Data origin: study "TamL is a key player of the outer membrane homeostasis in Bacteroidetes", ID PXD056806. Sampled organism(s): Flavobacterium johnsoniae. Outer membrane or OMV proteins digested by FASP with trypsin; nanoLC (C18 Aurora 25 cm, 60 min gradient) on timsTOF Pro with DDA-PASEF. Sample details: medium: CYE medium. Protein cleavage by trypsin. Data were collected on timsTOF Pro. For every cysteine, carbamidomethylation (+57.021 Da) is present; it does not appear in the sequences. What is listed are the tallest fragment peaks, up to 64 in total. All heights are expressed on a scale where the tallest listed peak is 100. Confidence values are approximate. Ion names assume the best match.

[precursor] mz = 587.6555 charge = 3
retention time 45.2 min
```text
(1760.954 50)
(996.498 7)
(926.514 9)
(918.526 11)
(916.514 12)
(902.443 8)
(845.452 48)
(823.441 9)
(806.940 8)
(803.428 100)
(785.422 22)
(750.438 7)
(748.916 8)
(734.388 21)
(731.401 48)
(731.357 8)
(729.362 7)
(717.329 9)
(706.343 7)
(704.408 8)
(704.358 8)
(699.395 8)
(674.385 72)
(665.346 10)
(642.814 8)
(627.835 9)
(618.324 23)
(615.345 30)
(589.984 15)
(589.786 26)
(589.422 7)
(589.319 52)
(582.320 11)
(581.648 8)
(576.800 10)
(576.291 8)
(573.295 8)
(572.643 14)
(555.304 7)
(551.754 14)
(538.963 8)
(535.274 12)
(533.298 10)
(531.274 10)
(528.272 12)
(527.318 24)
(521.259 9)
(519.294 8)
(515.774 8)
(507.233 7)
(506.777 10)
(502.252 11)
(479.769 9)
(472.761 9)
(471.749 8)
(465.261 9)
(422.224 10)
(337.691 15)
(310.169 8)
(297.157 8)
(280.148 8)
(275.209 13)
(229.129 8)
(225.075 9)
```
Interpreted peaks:
275.209  y(2)
337.691  y(7)(2+)
479.769  b(9)(2+)
506.777  y(10)-18(2+)
515.774  y(10)(2+)
581.648  prec-18(3+)
618.324  b(6)
674.385  y(7)
731.401  b(7)
785.422  y(8)-18
803.428  y(8)
845.452  b(8)
916.514  y(9)
1760.954  prec
Proposed peptide: FGKGEVINLEGVGADKK
Confidence: 90%
Elemental formula: C78H129N21O25 | Theoretical neutral mass: 1759.9468 Da | Precursor mass error: -1.2 ppm | Share of listed intensity explained: 44% | Measured neutral mass: 1759.945 Da | Order not fixed by the main ion series: F1-V6, G11-D15